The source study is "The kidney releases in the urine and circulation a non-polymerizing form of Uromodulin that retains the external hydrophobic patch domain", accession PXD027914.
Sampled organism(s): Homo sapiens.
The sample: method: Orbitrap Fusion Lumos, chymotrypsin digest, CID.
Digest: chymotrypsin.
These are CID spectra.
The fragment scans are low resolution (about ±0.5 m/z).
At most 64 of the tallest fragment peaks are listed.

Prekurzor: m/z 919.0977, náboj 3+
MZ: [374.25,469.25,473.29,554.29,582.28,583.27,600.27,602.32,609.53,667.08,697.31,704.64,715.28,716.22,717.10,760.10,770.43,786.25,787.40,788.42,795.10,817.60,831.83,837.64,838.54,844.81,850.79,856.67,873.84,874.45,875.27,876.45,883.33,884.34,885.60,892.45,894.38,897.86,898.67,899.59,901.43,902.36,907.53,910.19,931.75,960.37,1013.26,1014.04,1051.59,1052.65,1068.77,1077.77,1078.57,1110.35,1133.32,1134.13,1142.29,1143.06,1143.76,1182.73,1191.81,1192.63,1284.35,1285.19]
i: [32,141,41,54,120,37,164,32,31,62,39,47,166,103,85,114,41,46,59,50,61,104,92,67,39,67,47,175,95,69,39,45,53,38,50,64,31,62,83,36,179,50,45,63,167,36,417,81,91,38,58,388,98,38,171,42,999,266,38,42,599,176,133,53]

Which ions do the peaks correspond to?
760.10 y13(2+), 873.84 y15(2+) +LD, 931.75 y16(2+) +D, 1013.26 y17(2+) +Y, 1077.77 y18(2+) +E, 1142.29 y19(2+) +E, 1191.81 y20(2+) +V, 1284.35 y22(2+) +GQ, 856.67 y22(3+), 473.29 b5, 602.32 b6 +E, 894.38 b8 +EY, 883.33 b16(2+), 715.28 y12-H2O(2+), 876.45 b8-H2O, 817.60 y14(2+) or b15-H2O(2+)

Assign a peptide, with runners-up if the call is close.
1) TSGQVEEYDLDADDINSRVEM[Oxidation]KPK: confident

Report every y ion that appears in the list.
y13, y15, y16, y17, y18, y19, y20 and y22.

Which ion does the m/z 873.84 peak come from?
For m/z 873.84, the assignment is y15(2+): the last 15 residues (LDADDINSRVEMKPK), charge 2+.

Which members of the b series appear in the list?
b5, b6, b8 and b16.

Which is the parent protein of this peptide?
Aquaporin-1 (AQP1, P29972), residues 246 to 269.